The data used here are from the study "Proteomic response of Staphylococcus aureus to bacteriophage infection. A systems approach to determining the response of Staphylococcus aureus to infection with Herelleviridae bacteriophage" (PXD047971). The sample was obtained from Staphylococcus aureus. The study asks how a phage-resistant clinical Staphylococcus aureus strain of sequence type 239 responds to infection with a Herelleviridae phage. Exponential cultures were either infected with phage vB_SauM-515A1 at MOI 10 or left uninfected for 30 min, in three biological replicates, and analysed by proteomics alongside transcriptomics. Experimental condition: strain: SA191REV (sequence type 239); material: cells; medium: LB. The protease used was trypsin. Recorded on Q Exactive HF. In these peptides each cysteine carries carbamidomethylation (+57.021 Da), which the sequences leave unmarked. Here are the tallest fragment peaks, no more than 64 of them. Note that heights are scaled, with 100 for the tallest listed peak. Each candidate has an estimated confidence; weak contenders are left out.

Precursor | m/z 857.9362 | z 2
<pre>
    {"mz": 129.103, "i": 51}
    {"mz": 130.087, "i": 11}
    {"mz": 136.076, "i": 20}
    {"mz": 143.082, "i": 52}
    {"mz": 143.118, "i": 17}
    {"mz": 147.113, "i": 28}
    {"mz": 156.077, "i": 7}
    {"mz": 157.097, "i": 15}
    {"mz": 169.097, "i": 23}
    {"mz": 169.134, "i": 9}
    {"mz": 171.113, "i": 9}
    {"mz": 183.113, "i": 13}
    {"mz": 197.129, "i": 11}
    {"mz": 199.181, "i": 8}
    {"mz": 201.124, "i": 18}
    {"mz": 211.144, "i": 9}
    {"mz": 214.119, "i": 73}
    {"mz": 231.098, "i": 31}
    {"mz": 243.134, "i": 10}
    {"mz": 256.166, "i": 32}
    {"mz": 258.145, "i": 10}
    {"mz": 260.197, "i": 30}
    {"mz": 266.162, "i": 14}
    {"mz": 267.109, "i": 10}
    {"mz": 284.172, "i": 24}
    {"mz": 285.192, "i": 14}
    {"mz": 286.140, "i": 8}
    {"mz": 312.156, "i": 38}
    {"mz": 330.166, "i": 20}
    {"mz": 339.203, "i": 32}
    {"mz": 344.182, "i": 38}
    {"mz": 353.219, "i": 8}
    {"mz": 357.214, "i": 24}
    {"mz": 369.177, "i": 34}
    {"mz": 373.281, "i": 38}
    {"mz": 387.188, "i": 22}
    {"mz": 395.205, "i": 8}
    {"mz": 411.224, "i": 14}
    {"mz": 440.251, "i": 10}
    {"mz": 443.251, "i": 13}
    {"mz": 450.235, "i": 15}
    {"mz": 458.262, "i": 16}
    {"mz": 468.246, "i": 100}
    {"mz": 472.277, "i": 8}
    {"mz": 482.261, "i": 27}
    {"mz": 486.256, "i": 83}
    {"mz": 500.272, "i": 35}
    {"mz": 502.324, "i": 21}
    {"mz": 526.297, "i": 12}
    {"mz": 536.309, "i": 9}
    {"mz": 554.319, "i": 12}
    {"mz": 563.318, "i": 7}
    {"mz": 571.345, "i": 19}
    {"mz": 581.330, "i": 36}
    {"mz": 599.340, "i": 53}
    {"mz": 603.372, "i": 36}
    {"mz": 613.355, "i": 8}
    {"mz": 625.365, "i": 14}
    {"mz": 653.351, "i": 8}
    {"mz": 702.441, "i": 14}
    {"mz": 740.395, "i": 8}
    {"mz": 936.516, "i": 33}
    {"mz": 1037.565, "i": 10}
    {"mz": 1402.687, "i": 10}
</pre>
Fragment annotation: 147.11 y1 +K, 284.17 y2 +H, 526.30 y4 +LE, 625.37 y5 +V, 740.40 y6 +D, 936.52 y8 +PV, 1037.57 y9 +T, 1402.69 y12 +SDY, 143.08 b2 +AA, 214.12 b3 +A, 129.10 y1-H2O, 130.09 y1-NH3, 266.16 y2-H2O, 395.21 y3-H2O, 258.15 internal AVS, 312.16 internal PVD, 411.22 internal PVDV, 653.35 internal PVDVLE, 136.08 Imm-Y
Proposed peptide: AAAVSDYTPVDVLEHK, firm, 99%
Modified residues: none | Formula: C76H119N19O26 | Theoretical neutral mass: 1713.8574 Da | Mass error: +0.3 ppm | Explained intensity: 30% | Bonds covered: 10 of 15 | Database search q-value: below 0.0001 | Neutral mass: 1713.858 Da | Residues the ladder does not order: S5-Y7, P9-V10, L13-E14